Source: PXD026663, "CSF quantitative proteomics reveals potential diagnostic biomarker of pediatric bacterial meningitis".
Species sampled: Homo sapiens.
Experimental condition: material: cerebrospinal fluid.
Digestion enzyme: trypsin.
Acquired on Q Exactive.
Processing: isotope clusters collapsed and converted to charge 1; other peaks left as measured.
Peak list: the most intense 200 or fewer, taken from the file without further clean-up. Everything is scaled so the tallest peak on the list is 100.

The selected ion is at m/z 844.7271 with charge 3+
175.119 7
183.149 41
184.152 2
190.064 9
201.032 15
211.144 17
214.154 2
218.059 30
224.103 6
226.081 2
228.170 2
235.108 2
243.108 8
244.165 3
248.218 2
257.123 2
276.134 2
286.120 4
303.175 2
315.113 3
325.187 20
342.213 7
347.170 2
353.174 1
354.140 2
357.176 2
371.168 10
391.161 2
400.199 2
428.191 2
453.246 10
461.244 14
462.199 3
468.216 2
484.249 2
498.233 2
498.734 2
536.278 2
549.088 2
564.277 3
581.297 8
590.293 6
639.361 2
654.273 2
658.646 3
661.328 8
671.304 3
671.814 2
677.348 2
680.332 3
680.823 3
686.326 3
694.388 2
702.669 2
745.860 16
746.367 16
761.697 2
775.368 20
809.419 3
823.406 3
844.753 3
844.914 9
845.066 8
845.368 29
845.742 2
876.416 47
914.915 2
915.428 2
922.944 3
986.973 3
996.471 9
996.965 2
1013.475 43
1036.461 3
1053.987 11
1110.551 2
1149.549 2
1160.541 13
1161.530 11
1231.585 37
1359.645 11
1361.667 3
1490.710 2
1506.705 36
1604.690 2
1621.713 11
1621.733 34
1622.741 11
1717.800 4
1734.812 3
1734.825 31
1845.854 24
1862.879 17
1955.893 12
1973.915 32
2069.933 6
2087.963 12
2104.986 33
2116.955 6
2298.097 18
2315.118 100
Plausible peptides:
1. GC(+57.02)PLNQQIDFQAFHTNAEGTGAR, probability 99%
Modifications: carbamidomethylation on C2
Chemical formula: C107H162N34O36S
Calculated monoisotopic mass: 2531.1612 Da
Mass error: -0.7 ppm
Intensity explained: 75%
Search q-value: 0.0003
Protein's organism: Homo sapiens
Observed mass: 2531.159 Da
Labelled peaks: 175.119 -> y1, 183.149 -> internal PL-28, 184.152 -> internal PL-28 isotope, 190.064 -> a2, 211.144 -> internal PL, 218.059 -> b2, 243.108 -> internal NQ, 257.123 -> internal QQ, 276.134 -> internal FQ, 303.175 -> y3, 315.113 -> b3, 325.187 -> internal PLN, 347.170 -> internal FQA, 357.176 -> internal QID, 371.168 -> internal NQQ, 391.161 -> internal DFQ, 400.199 -> a4, 428.191 -> b4, 453.246 -> internal PLNQ, 461.244 -> y5, 462.199 -> internal DFQA, 484.249 -> internal LNQQ, 498.233 -> y10-18^2+, 498.734 -> y10-17^2+, 590.293 -> y6, 661.328 -> y7, 680.332 -> y13^2+, 694.388 -> internal PLNQQI, 775.368 -> y8, 876.416 -> y9, 922.944 -> y17-18^2+, 986.973 -> y18-18^2+, 1013.475 -> y10, 1036.461 -> b18^2+, 1149.549 -> y21-17^2+, 1160.541 -> y11, 1231.585 -> y12, 1359.645 -> y13, 1506.705 -> y14, 1604.690 -> y15-17, 1621.733 -> y15, 1622.741 -> y15 isotope, 1717.800 -> y16-17, 1734.825 -> y16, 1845.854 -> y17-17, 1862.879 -> y17, 1973.915 -> y18-17, 2087.963 -> y19-17, 2104.986 -> y19, 2298.097 -> y21-17, 2315.118 -> y21